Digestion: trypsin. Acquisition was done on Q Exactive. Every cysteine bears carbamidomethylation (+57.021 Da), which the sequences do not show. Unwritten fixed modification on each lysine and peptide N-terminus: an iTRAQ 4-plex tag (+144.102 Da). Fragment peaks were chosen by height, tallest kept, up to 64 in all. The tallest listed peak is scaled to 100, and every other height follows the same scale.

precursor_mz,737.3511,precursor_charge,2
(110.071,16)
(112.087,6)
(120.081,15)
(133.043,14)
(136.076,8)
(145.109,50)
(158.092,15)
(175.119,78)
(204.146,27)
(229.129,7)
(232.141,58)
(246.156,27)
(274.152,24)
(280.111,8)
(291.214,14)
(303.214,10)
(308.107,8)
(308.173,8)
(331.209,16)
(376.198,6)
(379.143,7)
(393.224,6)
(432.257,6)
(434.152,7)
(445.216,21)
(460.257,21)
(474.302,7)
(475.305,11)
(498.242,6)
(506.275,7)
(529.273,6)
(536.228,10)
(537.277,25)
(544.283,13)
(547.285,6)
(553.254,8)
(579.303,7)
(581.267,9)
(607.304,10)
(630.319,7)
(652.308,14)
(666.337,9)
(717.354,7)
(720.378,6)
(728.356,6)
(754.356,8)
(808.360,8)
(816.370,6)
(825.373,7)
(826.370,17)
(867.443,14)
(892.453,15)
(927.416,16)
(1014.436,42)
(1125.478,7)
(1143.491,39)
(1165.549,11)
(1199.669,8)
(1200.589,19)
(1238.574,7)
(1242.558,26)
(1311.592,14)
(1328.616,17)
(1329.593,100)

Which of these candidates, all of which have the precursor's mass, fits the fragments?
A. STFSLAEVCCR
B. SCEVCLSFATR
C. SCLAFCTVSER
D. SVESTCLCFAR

Option: D; peptide: SVESTCLCFAR.

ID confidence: 99%
Peak labels: y1 (175.119) | y2 (246.156) | y3 (393.224) | y4 (553.254) | y5 (666.337) | y6 (826.370) | y7 (927.416) | y9 (1143.491) | y10 (1242.558) | b1 (232.141) | b2 (331.209) | b4 (547.285) | b6 (808.360) | y1-NH3 (158.092) | y2-NH3 (229.129) | y3-NH3 (376.198) | y4-NH3 (536.228) | y9-H2O (1125.478) | b4-H2O (529.273) | b5-H2O (630.319) | a1 (204.146) | a2 (303.214) | a3 (432.257) | int CF-CO (280.111) | int CF (308.107) | int CFA (379.143) | int CLC (434.152) | immonium R-NH3 (112.087) | immonium F (120.081) | immonium C(cam) (133.043) | cleaved tag (145.109)